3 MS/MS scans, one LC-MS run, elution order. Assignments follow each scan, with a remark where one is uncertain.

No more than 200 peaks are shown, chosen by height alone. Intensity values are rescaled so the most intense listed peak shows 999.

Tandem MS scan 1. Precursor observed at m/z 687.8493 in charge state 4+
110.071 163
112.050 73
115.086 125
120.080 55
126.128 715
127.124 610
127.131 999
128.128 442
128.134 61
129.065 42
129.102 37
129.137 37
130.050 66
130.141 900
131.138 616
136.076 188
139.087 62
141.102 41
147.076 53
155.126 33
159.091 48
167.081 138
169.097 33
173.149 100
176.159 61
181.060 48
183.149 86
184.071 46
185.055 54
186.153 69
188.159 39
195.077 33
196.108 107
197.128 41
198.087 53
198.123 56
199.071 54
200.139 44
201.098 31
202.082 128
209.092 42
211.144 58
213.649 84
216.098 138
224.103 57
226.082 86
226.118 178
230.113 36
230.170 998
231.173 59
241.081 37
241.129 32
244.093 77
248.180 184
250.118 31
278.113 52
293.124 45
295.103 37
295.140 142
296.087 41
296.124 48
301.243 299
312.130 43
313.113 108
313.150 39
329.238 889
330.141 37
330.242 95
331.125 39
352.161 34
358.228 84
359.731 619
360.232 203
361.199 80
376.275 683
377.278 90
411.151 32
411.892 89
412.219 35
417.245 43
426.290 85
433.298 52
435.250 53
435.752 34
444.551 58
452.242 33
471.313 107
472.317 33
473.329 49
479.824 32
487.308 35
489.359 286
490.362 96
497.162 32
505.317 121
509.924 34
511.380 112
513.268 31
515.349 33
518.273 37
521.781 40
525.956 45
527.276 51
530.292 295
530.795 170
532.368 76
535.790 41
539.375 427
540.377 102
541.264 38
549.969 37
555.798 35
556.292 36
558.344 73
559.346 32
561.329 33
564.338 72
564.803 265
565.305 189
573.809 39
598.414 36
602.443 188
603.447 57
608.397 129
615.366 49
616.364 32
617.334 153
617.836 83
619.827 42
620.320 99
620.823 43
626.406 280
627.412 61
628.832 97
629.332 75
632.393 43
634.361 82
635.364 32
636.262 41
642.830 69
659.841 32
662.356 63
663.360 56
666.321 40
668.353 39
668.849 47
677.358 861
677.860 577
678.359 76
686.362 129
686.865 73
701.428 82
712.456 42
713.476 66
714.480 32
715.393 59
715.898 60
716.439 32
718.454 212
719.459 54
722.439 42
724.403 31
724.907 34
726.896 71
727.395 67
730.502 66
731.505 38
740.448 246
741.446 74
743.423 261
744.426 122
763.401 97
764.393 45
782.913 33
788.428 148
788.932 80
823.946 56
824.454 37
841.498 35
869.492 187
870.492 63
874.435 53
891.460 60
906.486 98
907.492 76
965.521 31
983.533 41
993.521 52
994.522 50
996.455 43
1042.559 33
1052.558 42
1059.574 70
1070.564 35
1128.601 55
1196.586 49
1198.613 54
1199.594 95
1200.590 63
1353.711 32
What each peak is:
127.131 reporter ion
230.170 intact tag
130.141 reporter ion
329.238 b1
677.358 y9-H3PO4++
126.128 reporter ion
376.275 y1
359.731 y3++
131.138 reporter ion
127.124 reporter ion
677.860 y9-H3PO4++ M+1
128.128 reporter ion
539.375 b3
301.243 a1
530.292 y6++
626.406 b4
564.803 y7-H3PO4++
740.448 b5
718.454 y3
360.232 y3++ M+1
565.305 y7-H3PO4++ M+1
869.492 b6
226.118 internal PQ
530.795 y6++ M+1
216.098 internal SQ
608.397 b4-H2O
202.082 internal SN
511.380 a3
313.113 internal SNE-H2O
540.377 b3 M+1
628.832 y8-H3PO4++
330.242 b1 M+1
377.278 y1 M+1
226.082 internal NE-H2O
183.149 internal PL-CO
426.290 b2
701.428 y3-NH3
244.093 internal NE
678.359 y9-H3PO4++ M+2
629.332 y8-H3PO4++ M+1
741.446 b5 M+1
726.896 y10-H3PO4++
1059.574 y6
727.395 y10-H3PO4++ M+1
870.492 b6 M+1
128.134 reporter ion
627.412 b4 M+1
891.460 y13-H3PO4++
231.173 intact tag M+1
211.144 internal PL
198.123 internal PQ-CO
1128.601 y7-H3PO4
719.459 y3 M+1
198.087 internal SQ-H2O
159.091 imm W
184.071 internal SN-H2O
996.455 y14-NH3++
417.245 y4++
312.130 internal NSQ-H2O
712.456 a5
1052.558 b8-H2O
722.439 b5-H2O
197.128 internal VP
983.533 b7
521.781 y6-NH3++
331.125 internal SNE
541.264 internal PLSNE
330.141 internal NSQ
129.137 reporter ion
598.414 a4
412.219 internal PLSN
841.498 a6
1070.564 b8
1042.559 y6-NH3
515.349 y2-NH3
1353.711 y9-H3PO4
965.521 b7-H2O
Plausible peptides:
- [TMT6plex]-VPLSNENSQVPQS[Phospho]PEDWRK[TMT6plex] [0.99]
Mass error: -0.2 ppm | Bonds covered: 12 of 18 | Organism: Homo sapiens | Measured neutral mass: 2747.368 Da

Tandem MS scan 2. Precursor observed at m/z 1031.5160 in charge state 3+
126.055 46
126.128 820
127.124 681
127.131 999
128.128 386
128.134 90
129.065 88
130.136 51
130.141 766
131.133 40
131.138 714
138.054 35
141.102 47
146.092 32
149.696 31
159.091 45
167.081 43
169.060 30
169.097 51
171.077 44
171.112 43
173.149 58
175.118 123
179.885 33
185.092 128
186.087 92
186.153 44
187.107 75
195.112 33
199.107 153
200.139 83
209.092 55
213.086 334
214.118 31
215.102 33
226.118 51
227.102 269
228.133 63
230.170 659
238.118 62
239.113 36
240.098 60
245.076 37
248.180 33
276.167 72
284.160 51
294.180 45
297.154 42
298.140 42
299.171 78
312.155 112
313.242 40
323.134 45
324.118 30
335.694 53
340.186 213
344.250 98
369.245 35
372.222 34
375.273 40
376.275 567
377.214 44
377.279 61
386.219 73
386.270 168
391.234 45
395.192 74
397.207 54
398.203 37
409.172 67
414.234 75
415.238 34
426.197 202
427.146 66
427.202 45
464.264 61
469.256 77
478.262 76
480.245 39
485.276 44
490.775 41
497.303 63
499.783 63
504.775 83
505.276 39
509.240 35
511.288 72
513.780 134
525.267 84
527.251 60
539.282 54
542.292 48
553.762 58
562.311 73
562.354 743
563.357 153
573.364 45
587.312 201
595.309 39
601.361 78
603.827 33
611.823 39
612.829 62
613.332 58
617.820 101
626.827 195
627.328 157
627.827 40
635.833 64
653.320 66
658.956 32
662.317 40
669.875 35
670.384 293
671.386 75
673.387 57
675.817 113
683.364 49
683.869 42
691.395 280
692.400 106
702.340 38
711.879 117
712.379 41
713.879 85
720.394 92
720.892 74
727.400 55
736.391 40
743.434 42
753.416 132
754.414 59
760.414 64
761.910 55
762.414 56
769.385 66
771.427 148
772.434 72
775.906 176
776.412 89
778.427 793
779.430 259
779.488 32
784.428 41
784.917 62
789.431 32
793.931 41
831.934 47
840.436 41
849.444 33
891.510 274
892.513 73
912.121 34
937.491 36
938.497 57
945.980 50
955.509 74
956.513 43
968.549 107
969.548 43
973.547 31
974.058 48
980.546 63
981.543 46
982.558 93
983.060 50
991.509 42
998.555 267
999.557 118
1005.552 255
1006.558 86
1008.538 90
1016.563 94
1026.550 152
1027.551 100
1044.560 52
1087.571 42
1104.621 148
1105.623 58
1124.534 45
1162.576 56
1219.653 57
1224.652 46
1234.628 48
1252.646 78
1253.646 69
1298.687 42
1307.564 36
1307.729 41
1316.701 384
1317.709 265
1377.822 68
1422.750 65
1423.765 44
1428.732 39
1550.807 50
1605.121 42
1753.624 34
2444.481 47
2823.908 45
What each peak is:
127.131 reporter ion
126.128 reporter ion
778.427 y4
130.141 reporter ion
562.354 y2
131.138 reporter ion
127.124 reporter ion
230.170 intact tag
376.275 y1
128.128 reporter ion
1316.701 y9
213.086 internal PD
670.384 b4-H3PO4
691.395 y3
891.510 y5
227.102 internal PE
1317.709 y9 M+1
779.430 y4 M+1
1005.552 y6
340.186 internal PEL
426.197 b5-H2O++
626.827 b10-H3PO4++
775.906 b13-H3PO4++
386.270 b1
627.328 b10-H3PO4++ M+1
199.107 internal TP
563.357 y2 M+1
1026.550 b8-H3PO4
771.427 b5-H3PO4
1104.621 y7
513.780 b8-H3PO4++
185.092 internal PS
711.879 b12-H3PO4++
675.817 b10++
312.155 internal PDV
692.400 y3 M+1
1027.551 b8-H3PO4 M+1
186.087 internal GQ
128.134 reporter ion
776.412 b13-H3PO4++ M+1
1006.558 y6 M+1
713.879 y10-H2O++
525.267 internal PELGQ
200.139 internal NI-CO
601.361 b3
1252.646 b10-H3PO4
299.171 internal LGQ
478.262 b7-H3PO4++
187.107 internal DV-CO
414.234 internal VNIS
671.386 b4-H3PO4 M+1
955.509 b7-H3PO4
386.219 b5-H3PO4++
562.311 b9-H3PO4++
892.513 y5 M+1
772.434 b5-H3PO4 M+1
1253.646 b10-H3PO4 M+1
653.320 internal PELGQQ
1422.750 b12-H3PO4
760.414 y4-H2O
228.133 internal NI
497.303 b2-NH3
377.279 y1 M+1
527.251 b7++
553.762 b8-H2O++
1105.623 y7 M+1
1219.653 y8
673.387 y3-H2O
209.092 internal PE-H2O
397.207 internal PELG
539.282 internal PDVNI
335.694 b4-H3PO4++
226.118 internal QP
130.136 reporter ion
169.097 internal AP
945.980 b16-H3PO4++
1550.807 b13-H3PO4
683.364 b11-H3PO4++
141.102 internal AP-CO
159.091 imm W
1124.534 b8
573.364 a3
1423.765 b12-H3PO4 M+1
167.081 internal PS-H2O
956.513 b7-H3PO4 M+1
171.112 internal LG
1298.687 y9-H2O
298.140 internal APE
683.869 b11-H3PO4++ M+1
712.379 b12-H3PO4++ M+1
131.133 reporter ion
627.827 b10-H3PO4++ M+2
595.309 internal PSAPEL
415.238 internal VNIS M+1
215.102 internal DV
214.118 internal VN
Plausible peptides:
- [TMT6plex]-RQSS[Phospho]TPSAPELGQQPDVNISEWK[TMT6plex] [0.75]
- [TMT6plex]-RQSST[Phospho]PSAPELGQQPDVNISEWK[TMT6plex] [0.20]
The fragments leave the site open.
Organism: Homo sapiens | Measured neutral mass: 3091.526 Da

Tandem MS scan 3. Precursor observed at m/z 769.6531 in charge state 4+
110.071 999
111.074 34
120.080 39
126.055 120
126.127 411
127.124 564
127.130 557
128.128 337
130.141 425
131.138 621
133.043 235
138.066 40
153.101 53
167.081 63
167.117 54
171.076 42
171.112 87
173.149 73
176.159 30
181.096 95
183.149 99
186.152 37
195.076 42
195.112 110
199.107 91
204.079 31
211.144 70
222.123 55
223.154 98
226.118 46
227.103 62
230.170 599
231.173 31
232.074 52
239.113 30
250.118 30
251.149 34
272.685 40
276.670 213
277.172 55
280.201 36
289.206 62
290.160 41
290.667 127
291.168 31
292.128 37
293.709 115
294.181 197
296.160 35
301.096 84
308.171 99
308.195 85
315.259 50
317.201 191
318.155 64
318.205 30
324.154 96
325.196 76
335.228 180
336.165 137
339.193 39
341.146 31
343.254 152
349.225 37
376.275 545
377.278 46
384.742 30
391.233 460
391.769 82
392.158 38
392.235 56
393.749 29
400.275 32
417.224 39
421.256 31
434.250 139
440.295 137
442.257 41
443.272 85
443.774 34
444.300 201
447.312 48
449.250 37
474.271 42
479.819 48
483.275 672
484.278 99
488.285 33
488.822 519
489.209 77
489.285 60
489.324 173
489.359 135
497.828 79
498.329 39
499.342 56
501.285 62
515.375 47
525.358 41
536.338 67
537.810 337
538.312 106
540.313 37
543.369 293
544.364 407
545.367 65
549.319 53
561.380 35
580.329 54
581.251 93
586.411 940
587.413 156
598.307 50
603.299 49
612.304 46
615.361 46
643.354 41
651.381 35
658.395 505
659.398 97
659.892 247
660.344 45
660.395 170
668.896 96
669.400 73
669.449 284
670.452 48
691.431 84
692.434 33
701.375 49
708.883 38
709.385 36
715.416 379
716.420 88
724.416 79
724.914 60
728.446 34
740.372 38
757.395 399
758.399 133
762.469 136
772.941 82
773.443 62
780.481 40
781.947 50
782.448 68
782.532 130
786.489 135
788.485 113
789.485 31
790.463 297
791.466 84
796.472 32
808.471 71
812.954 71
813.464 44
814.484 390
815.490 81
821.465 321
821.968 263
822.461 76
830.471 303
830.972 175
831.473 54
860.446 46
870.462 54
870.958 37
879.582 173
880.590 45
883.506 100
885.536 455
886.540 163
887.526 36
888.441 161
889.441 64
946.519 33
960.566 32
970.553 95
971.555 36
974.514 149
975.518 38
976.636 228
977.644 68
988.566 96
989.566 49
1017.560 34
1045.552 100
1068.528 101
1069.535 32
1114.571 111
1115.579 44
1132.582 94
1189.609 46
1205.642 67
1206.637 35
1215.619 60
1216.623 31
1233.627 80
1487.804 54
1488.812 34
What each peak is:
110.071 imm H
483.275 b3-H3PO4
131.138 reporter ion
230.170 intact tag
127.124 reporter ion
127.130 reporter ion
376.275 y1
885.536 y6
130.141 reporter ion
126.127 reporter ion
544.364 y3
128.128 reporter ion
821.465 y13-H3PO4++
790.463 b6-H3PO4
821.968 y13-H3PO4++ M+1
659.892 y10-H3PO4++
317.201 b1
660.395 y10-H3PO4++ M+1
886.540 y6 M+1
888.441 b6
336.165 internal PTH
788.485 y5
1068.528 b8-H2O
484.278 b3-H3PO4 M+1
324.154 internal PPE
988.566 b8-H3PO4
581.251 b3
443.272 y6++
308.195 internal PPL
691.431 y4
791.466 b6-H3PO4 M+1
772.941 y12-H3PO4++
724.416 y11-H3PO4++
545.367 y3 M+1
889.441 b6 M+1
318.155 internal PTH-H2O
773.443 y12-H3PO4++ M+1
289.206 a1
724.914 y11-H3PO4++ M+1
580.329 b4-H3PO4
870.462 y13++
603.299 b9-H2O++
989.566 b8-H3PO4 M+1
447.312 y2
860.446 a6
612.304 b9++
377.278 y1 M+1
643.354 internal PPLPTH
272.685 y3++
120.080 imm F
708.883 y10++
870.958 y13++ M+1
449.250 internal LPTH
709.385 y10++ M+1
111.074 imm H M+1
443.774 y6++ M+1
692.434 y4 M+1
1069.535 b8-H2O M+1
789.485 y5 M+1
231.173 intact tag M+1
318.205 b1 M+1
Plausible peptides:
- [TMT6plex]-SPS[Phospho]PPLPTHIPPEPPRT[Phospho]PPFPAK[TMT6plex] [0.90]
- [TMT6plex]-SPS[Phospho]PPLPT[Phospho]HIPPEPPRTPPFPAK[TMT6plex] [0.10]
The fragments leave the site open.
Mass error: +1.0 ppm | Bonds covered: 12 of 22 | Organism: Homo sapiens | Measured neutral mass: 3074.583 Da

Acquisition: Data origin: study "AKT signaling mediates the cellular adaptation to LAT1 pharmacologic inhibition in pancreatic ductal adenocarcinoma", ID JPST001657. Sample from Homo sapiens. Cell lysates digested, labelled with tandem mass tags, phosphopeptides enriched by immobilized metal affinity chromatography (stepwise elution fractions); LC-MS/MS on a Q Exactive with MS2-based TMT quantitation. The protein sample was treated with trypsin for digestion. Acquisition was done on Q Exactive.